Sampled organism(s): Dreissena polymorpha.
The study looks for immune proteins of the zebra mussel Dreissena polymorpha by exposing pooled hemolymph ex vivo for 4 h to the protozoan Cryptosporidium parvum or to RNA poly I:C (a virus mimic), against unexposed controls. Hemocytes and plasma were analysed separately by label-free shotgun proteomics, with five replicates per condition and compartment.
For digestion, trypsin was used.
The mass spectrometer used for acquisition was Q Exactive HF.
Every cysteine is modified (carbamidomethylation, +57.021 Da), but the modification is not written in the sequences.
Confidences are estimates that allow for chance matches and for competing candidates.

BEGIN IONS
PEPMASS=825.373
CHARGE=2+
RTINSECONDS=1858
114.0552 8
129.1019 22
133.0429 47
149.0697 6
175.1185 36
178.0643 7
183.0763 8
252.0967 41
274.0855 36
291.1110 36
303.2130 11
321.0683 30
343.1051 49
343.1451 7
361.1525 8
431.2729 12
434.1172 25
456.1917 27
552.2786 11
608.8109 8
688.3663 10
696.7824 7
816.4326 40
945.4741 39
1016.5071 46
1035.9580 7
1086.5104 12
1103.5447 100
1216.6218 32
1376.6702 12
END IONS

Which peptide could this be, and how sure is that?
#1 (ac)-ACCLSAEQQEQKR, 99%

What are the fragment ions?
1103.5447 [y9], 133.0429 [imm(C(cam))], 1016.5071 [y8], 816.4326 [y6], 945.4741 [y7], 175.1185 [y1], 274.0855 [b2], 1216.6218 [y10], 321.0683 [CC internal], 434.1172 [b3], 431.2729 [y3], 1086.5104 [y9-NH3], 1376.6702 [y11], 552.2786 [y9++], 303.2130 [y2], 688.3663 [y5], 361.1525 [CLS internal], 608.8109 [y10++], 114.0552 [b1], 343.1451 [CLS-H2O internal]

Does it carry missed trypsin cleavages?
Yes, 1: after K12.

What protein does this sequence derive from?
Guanine nucleotide-binding protein subunit alpha (DPMN_029483, A0A9D4LWJ1), residues 2 to 14.

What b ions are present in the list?
b1, b2 and b3.

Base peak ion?
m/z 1103.5447 = y9; the last 9 residues (SAEQQEQKR), charge 1+.